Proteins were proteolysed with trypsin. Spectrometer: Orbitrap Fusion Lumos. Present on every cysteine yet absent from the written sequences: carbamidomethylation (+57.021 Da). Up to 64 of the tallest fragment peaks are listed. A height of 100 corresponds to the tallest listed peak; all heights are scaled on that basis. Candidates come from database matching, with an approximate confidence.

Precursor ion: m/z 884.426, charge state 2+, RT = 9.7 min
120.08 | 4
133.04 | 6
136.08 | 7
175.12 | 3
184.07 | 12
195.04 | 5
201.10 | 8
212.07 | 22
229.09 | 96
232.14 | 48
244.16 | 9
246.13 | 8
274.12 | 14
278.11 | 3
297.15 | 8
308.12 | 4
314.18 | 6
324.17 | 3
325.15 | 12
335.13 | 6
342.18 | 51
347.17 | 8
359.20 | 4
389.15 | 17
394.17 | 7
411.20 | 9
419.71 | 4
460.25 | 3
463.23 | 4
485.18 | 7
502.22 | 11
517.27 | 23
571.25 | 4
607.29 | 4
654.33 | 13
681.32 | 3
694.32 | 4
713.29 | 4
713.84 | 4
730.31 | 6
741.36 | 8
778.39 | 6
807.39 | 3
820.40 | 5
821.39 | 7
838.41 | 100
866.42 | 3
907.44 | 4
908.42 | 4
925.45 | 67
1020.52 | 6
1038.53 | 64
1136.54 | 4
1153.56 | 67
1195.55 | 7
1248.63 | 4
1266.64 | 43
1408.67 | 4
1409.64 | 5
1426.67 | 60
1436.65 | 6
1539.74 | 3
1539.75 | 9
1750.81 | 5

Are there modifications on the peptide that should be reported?
No, nothing to report.

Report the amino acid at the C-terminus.
Residue: arginine (R).

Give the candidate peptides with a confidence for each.
NNICLDLSPSHGLDGR
Conf.: very high, 99%
Alternative assignments: n/a

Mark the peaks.
133.04 imm C(cam), 175.12 y1+, 201.10 a2+, 212.07 b2-NH3+, 229.09 b2+, 232.14 y2+, 246.13 internal-IC-CO, 274.12 internal-IC, 314.18 a3+, 324.17 b3-H2O+, 325.15 b3-NH3+, 342.18 b3+, 347.17 y3+, 389.15 internal-CLD, 411.20 y8-NH3++, 419.71 y8++, 460.25 y4+, 463.23 y9++, 485.18 b4-NH3+, 517.27 y5+, 607.29 internal-PSHGLD, 654.33 y6+, 713.29 b6-NH3+, 713.84 y13++, 730.31 b6+, 741.36 y7+, 820.40 y8-H2O+, 821.39 y8-NH3+, 838.41 y8+, 907.44 y9-H2O+, 908.42 y9-NH3+, 925.45 y9+, 1020.52 y10-H2O+, 1038.53 y10+, 1136.54 y11-NH3+, 1153.56 y11+, 1248.63 y12-H2O+, 1266.64 y12+, 1408.67 y13-H2O+, 1409.64 y13-NH3+, 1426.67 y13+, 1539.75 y14+

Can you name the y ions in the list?
y1, y2, y3, y4, y5, y6, y7, y8, y9, y10, y11, y12, y13 and y14.

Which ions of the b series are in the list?
b2, b3 and b6.